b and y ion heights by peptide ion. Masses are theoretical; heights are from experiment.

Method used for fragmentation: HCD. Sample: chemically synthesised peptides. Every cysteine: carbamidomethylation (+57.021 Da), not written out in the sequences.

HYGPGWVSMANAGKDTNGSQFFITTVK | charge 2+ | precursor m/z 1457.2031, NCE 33
347.229 24 y(3)
448.277 123 y(4)
561.361 103 y(5)
708.429 116 y(6)
855.497 101 y(7)
983.556 24 y(8)
1127.609 24 y(10)
1241.652 22 y(11)
1342.700 47 y(12)
1457.727 999 y(13)

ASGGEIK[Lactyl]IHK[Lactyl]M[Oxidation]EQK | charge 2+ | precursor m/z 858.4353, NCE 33
147.113 233 y(1)
159.076 107 b(2)
216.098 80 b(3)
273.119 157 b(4)
275.171 208 y(2)
402.162 681 b(5)
404.214 146 y(3)
515.246 312 b(6)
551.249 259 y(4)
601.316 115 y(8)^2
657.858 169 y(9)^2
715.362 325 b(7)
722.379 37 y(10)^2
750.890 101 y(11)^2
751.365 386 y(5)
779.401 177 y(12)^2
822.917 123 y(13)^2
828.446 168 b(8)
888.424 999 y(6)
965.505 184 b(9)
1001.508 597 y(7)
1165.621 194 b(10)
1201.625 533 y(8)
1312.657 80 b(11)
1314.709 213 y(9)
1441.699 61 b(12)
1443.751 45 y(10)

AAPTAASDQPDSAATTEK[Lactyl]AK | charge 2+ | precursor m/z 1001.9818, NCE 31
143.081 42 b(2)
147.113 123 y(1)
240.134 102 b(3)
341.182 454 b(4)
412.219 418 b(5)
418.266 82 y(3)
483.256 85 b(6)
547.309 152 y(4)
570.288 38 b(7)
595.799 60 y(11)^2
648.356 119 y(5)
685.315 208 b(8)
717.341 31 y(13)^2
749.404 214 y(6)
813.374 218 b(9)
820.441 190 y(7)
930.945 999 y(18)^2
978.510 172 y(9)
1190.590 493 y(11)
1318.649 45 y(12)
1433.675 119 y(13)
1520.708 540 y(14)
1662.782 120 y(16)